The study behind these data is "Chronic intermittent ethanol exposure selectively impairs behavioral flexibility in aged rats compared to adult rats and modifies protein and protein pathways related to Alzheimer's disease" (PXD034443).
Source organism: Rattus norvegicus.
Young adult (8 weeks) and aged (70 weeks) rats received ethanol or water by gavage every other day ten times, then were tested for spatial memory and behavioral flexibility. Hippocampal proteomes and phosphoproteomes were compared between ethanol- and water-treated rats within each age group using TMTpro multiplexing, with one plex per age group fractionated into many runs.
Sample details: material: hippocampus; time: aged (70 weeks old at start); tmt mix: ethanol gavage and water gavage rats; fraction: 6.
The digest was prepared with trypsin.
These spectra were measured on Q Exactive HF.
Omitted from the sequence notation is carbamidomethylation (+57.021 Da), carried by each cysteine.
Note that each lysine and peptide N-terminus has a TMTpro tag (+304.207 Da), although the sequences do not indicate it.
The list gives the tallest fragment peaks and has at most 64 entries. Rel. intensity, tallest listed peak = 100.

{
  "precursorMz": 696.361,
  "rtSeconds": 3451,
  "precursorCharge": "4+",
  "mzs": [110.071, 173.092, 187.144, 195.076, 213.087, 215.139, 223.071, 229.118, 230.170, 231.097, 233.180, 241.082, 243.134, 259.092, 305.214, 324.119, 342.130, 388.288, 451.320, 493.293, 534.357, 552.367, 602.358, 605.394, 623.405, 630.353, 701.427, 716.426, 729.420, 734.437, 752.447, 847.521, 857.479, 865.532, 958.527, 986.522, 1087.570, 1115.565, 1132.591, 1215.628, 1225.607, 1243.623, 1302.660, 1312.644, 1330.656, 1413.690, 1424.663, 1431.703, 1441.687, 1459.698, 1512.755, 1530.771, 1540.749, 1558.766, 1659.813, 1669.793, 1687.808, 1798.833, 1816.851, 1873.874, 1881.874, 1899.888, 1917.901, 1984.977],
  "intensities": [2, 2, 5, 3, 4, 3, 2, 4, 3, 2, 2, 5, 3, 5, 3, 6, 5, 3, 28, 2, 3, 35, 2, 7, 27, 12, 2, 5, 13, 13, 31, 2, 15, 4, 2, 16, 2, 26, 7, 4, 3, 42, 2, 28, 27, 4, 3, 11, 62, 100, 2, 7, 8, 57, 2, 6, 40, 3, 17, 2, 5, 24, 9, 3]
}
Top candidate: TSHVQEEQSEVEETIEATK
Conf.: 99%
Elemental formula: C105[13C]14H194N26[15N]4O45 | Share of listed intensity explained: 93% | From protein: Neurofilament light polypeptide (Nefl, P19527) | Residues: 445-463 | Organism: Rattus norvegicus | Termini: one end was not made by the enzyme | Stretches of unproven order: T1-S2
Peaks accounted for: 110.07 -> imm. H, 173.09 -> int AT, 187.14 -> int TI-CO, 213.09 -> int ET-H2O, 215.14 -> int TI, 229.12 -> int EV, 231.10 -> int ET, 241.08 -> int EE-H2O, 243.13 -> int IE, 259.09 -> int EE, 305.21 -> cleaved tag, 451.32 -> y1, 493.29 -> b2, 534.36 -> y2-H2O, 552.37 -> y2, 602.36 -> a3, 605.39 -> y3-H2O, 623.41 -> y3, 630.35 -> b3, 701.43 -> a4, 729.42 -> b4, 734.44 -> y4-H2O, 752.45 -> y4, 847.52 -> y5-H2O, 857.48 -> b5, 865.53 -> y5, 958.53 -> a6, 986.52 -> b6, 1087.57 -> a7, 1115.57 -> b7, 1215.63 -> a8, 1225.61 -> b8-H2O, 1243.62 -> b8, 1302.66 -> a9, 1312.64 -> b9-H2O, 1330.66 -> b9, 1431.70 -> a10, 1441.69 -> b10-H2O, 1459.70 -> b10, 1530.77 -> a11, 1540.75 -> b11-H2O, 1558.77 -> b11, 1659.81 -> a12, 1669.79 -> b12-H2O, 1687.81 -> b12, 1798.83 -> b13-H2O, 1816.85 -> b13, 1899.89 -> b14-H2O, 1917.90 -> b14